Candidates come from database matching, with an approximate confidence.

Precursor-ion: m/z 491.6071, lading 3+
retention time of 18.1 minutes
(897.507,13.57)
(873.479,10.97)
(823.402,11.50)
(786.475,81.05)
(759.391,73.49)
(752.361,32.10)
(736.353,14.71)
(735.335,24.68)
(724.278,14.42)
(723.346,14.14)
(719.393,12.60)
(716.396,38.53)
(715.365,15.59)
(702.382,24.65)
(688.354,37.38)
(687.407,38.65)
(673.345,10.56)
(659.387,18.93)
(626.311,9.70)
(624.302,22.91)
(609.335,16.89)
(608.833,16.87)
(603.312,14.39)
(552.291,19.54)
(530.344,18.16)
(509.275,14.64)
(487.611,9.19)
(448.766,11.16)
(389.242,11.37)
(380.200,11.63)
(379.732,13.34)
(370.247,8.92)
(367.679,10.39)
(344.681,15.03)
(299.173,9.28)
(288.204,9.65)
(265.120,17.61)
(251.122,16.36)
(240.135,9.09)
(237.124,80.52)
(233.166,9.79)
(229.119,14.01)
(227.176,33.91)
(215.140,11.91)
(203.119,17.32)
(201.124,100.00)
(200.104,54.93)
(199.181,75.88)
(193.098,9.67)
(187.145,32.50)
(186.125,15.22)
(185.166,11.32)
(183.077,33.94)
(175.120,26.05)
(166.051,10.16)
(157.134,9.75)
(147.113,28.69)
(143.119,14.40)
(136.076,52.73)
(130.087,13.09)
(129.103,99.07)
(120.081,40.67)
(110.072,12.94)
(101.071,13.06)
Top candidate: AGKLTEDVENKLR - 90%
Monoisotopic mass: 1471.7995 Da
Precursor mass error: +0.0 ppm
Intensity explained: 12%
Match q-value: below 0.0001
Stretches of unproven order: A1-K3, T5-E6, N10-K11
Assigned peaks:
a2: 101.071
y1: 175.120
b3-NH3: 240.135
y2: 288.204
b4: 370.247
y6++: 379.732
y4: 530.344
y9++: 552.291
y10++: 608.833
y10++ 13C: 609.335
y5: 659.387
b7: 715.365
y7: 873.479

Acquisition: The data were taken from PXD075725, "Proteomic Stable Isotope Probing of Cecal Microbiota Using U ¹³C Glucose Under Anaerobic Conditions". The protein sample was treated with trypsin for digestion. Instrument: Orbitrap Fusion Lumos, HCD.